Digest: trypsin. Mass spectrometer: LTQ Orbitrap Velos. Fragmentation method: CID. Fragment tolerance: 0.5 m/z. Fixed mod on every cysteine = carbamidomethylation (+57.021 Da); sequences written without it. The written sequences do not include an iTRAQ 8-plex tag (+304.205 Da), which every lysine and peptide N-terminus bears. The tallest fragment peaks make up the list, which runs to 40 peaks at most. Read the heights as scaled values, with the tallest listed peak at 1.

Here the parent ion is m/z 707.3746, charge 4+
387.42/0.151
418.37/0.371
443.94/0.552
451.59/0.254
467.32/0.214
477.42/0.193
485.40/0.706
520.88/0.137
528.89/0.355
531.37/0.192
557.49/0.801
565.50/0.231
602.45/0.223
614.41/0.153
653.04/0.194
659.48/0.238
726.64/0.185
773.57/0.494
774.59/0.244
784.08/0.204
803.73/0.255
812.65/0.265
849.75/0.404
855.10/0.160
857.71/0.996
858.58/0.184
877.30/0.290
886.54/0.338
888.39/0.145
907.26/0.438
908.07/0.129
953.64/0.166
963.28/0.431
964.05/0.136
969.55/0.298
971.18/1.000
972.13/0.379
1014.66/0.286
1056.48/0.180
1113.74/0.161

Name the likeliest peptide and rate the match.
{"ILQNIQVFDFTFSPEEM[Dioxidation]K": "90%"}

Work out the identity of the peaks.
387.42 b(4)(2+), 418.37 b(1), 485.40 y(5)(2+), 528.89 y(6)(2+), 531.37 b(2), 602.45 y(7)(2+), 614.41 y(2), 653.04 y(8)(2+), 659.48 b(3), 726.64 y(9)(2+), 773.57 b(4), 774.59 b(4) M+1, 784.08 y(10)(2+), 803.73 b(11)-H2O(2+), 812.65 b(11)(2+), 857.71 y(11)(2+), 907.26 y(12)(2+), 969.55 y(5), 971.18 y(13)(2+), 1014.66 b(6), 1056.48 y(6), 1113.74 b(7)

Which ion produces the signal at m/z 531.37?
The peak at m/z 531.37 is assigned to b(2), which represents the first 2 residues (IL), charge 1+.